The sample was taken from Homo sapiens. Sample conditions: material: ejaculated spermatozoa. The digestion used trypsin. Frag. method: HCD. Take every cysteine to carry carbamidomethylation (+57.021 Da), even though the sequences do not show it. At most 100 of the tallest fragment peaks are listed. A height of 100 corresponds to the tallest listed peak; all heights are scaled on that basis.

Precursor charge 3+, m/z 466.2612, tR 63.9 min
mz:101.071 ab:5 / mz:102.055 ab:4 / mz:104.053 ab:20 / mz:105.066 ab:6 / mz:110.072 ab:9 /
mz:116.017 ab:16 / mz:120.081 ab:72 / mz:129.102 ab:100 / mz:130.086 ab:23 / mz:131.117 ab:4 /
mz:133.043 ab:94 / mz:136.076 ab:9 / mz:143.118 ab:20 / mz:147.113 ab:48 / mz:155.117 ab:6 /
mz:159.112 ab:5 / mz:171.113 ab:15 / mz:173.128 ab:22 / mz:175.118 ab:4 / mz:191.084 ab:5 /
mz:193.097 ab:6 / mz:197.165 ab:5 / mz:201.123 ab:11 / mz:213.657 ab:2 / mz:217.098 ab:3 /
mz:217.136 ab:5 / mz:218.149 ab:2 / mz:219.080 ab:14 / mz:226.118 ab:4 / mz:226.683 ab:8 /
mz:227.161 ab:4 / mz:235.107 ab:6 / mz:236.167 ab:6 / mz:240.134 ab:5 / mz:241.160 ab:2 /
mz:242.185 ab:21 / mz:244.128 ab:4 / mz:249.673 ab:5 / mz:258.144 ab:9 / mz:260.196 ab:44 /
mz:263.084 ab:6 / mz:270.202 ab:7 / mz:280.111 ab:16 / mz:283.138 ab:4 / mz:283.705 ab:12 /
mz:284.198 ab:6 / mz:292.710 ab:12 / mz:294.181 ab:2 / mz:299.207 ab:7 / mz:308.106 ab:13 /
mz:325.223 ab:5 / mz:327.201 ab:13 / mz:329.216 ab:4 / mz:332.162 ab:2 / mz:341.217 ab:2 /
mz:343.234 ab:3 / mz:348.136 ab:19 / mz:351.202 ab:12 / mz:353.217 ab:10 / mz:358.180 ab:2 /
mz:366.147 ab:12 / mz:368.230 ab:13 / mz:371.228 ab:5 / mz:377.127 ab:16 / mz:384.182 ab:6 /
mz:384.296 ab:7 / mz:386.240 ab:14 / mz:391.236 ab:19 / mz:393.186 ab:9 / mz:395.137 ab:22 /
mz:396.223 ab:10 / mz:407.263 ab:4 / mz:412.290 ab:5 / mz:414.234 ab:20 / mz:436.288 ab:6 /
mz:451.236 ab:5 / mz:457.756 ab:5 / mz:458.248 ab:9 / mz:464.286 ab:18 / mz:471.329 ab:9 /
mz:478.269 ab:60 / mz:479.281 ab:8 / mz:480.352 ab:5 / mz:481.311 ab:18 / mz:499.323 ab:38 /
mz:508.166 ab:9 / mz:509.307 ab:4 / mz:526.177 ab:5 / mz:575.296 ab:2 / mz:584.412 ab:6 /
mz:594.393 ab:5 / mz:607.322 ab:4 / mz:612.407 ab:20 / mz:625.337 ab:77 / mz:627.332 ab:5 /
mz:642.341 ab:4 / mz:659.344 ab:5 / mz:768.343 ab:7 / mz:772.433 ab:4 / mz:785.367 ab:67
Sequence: LKGISICFSMLK (prob. 99%)
PTMs: only the fixed ones | Formula: C63H109N15O16S2 | Theoretical neutral mass: 1395.7618 Da | Matched intensity: 75% | Bond coverage: 11 of 11 | Protein: Exportin-7 (XPO7, Q9UIA9) | Residues: 829-840 | Taxon: Homo sapiens
Fragment ions: 129.102 = y1-H2O, 133.043 = Imm-C(cam), 625.337 = y5, 120.081 = Imm-F, 785.367 = y6, 478.269 = y4, 147.113 = y1, 260.196 = y2, 499.323 = b5, 130.086 = y1-NH3, 395.137 = internal CFS, 173.128 = internal IS-CO, 242.185 = b2, 612.407 = b6, 143.118 = internal GI-CO, 104.053 = Imm-M, 391.236 = y3, 348.136 = internal FSM-H2O, 481.311 = b5-H2O, 377.127 = internal CFS-H2O, 280.111 = internal CF-CO, 171.113 = internal GI, 386.240 = internal KGIS, 219.080 = internal SM, 308.106 = internal CF, 366.147 = internal FSM, 201.123 = internal IS, 393.186 = y6 2+, 258.144 = internal GIS, 471.329 = a5, 299.207 = b3, 384.296 = a4, 768.343 = y6-NH3, 584.412 = a6, 384.182 = y6-H2O 2+, 235.107 = internal FS, 371.228 = internal GISI, 191.084 = internal SM-CO, 412.290 = b4, 526.177 = internal CFSM, 240.134 = internal GIS-H2O, 594.393 = b6-H2O, 607.322 = y5-H2O, 772.433 = b7, 642.341 = y11 2+, 217.098 = internal FS-H2O, 332.162 = internal SML, 241.160 = b5-H2O 2+